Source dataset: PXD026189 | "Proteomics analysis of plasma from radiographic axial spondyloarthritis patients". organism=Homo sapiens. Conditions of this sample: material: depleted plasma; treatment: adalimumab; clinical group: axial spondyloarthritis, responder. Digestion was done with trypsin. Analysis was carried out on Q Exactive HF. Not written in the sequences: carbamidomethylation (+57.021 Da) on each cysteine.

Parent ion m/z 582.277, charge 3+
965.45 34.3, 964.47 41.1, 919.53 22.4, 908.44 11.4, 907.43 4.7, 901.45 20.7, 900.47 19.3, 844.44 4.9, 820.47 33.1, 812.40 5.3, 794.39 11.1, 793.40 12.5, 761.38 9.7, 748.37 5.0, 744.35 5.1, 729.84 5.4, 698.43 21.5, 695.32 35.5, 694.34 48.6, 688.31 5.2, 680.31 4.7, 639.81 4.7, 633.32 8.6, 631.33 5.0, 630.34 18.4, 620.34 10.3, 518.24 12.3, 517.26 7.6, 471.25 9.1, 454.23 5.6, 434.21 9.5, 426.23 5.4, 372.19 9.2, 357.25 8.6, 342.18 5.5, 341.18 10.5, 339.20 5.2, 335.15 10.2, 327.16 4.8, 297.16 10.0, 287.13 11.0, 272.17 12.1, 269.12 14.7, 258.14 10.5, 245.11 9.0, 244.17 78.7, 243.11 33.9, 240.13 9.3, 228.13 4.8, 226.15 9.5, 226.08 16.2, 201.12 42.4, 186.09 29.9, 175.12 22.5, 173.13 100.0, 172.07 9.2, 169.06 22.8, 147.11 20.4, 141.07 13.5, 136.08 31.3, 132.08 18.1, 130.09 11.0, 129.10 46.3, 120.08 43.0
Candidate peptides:
1) ANTVQEATFQM[+15.9949]ELPK + a sodium ion in place of a proton (+21.982 Da) (site open) | 0.90
Protein's organism: Homo sapiens; Precursor neutral mass: 1743.809 Da
Explained peaks: 147.11 [y1 +K], 244.17 [y2 +P], 357.25 [y3 +L], 633.32 [y5 +M[+15.9949]E], 761.38 [y6 +Q], 908.44 [y7 +F], 680.31 [y11^2], 729.84 [y12^2 +V], 186.09 [b2 +AN], 287.13 [b3 +T], 129.10 [y1-H2O], 130.09 [y1-NH3], 226.15 [y2-H2O], 744.35 [y6-NH3], 372.19 [y6-H2O^2], 169.06 [b2-NH3], 269.12 [b3-H2O], 120.08 [F immonium]